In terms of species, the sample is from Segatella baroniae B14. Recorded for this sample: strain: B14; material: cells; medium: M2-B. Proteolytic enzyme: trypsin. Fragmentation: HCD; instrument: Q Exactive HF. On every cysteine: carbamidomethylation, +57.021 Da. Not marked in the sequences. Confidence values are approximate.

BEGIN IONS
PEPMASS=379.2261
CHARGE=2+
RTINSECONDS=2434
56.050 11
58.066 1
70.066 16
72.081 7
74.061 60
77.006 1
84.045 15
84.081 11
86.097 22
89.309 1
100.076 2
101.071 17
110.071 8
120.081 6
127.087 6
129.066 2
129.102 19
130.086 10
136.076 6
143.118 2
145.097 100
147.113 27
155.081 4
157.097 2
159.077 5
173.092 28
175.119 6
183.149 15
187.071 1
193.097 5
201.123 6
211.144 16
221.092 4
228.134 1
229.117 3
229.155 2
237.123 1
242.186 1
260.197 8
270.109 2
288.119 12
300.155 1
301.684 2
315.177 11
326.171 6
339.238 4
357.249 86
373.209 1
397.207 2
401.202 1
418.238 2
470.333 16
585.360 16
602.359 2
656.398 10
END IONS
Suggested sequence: TADIPLK (very strong, 99%)
Monoisotopic mass: 756.4382 Da
Intensity explained: 81%
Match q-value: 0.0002
Protein match: Putative polysaccharide biosynthesis protein (PBR_1868, D8DUW5)
Position in protein: 504-510
Neutral mass: 756.438 Da
Stretches of unproven order: none
Fragment annotation: [(70.07, "immonium P"), (74.06, "a1"), (84.08, "immonium K-NH3"), (86.10, "immonium L/I"), (129.10, "y1-H2O"), (130.09, "y1-NH3"), (145.10, "a2"), (147.11, "y1"), (155.08, "b2-H2O"), (159.08, "AD-CO internal"), (173.09, "b2"), (183.15, "IP-CO internal"), (187.07, "AD internal"), (201.12, "DI-CO internal"), (211.14, "IP internal"), (229.12, "DI internal"), (242.19, "y2-H2O"), (260.20, "y2"), (270.11, "b3-H2O"), (288.12, "b3"), (300.16, "ADI internal"), (326.17, "DIP internal"), (339.24, "y3-H2O"), (357.25, "y3"), (373.21, "a4"), (397.21, "ADIP internal"), (401.20, "b4"), (470.33, "y4"), (585.36, "y5"), (656.40, "y6")]